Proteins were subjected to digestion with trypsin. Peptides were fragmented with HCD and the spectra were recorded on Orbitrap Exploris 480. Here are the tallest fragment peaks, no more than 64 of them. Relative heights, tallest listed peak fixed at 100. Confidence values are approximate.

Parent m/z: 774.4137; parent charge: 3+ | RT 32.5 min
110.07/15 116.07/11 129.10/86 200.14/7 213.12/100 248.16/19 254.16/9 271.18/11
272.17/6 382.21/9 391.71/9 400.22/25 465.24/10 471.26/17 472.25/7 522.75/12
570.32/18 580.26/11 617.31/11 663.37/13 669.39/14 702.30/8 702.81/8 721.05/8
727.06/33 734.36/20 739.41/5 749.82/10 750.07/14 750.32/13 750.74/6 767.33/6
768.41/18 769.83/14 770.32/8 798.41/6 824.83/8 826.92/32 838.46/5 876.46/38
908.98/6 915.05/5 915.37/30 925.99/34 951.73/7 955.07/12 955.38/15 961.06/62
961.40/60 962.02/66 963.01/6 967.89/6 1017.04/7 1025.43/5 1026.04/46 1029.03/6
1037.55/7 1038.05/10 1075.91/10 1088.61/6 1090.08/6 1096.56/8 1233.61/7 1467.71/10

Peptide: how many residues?
The peptide has 21 residues.

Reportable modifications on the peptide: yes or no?
None to report.

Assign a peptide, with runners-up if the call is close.
AAKEAVVGKPHHEEVYAKETK
How sure: confident, 99%

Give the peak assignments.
[(248.16, "y2 +TK"), (739.41, "y6"), (838.46, "y7 +V"), (1096.56, "y9 +EE"), (1233.61, "y10 +H"), (617.31, "y10++"), (1467.71, "y12 +PH"), (734.36, "y12++"), (798.41, "y13++ +K"), (826.92, "y14++ +G"), (876.46, "y15++ +V"), (925.99, "y16++ +V"), (1026.04, "y18++ +EA"), (1090.08, "y19++ +K"), (727.06, "y19+++"), (750.74, "y20+++ +A"), (271.18, "b3 +AAK"), (400.22, "b4 +E"), (471.26, "b5 +A"), (570.32, "b6 +V"), (669.39, "b7 +V"), (1088.61, "b11"), (908.98, "b17++"), (1037.55, "b19++ +KE"), (129.10, "y1-H2O"), (116.07, "y2-NH3++"), (1017.04, "y18-H2O++"), (382.21, "b4-H2O"), (1029.03, "b19-NH3++"), (768.41, "parent-H2O+++"), (110.07, "imm H"), (1038.05, "b19++ isotope")]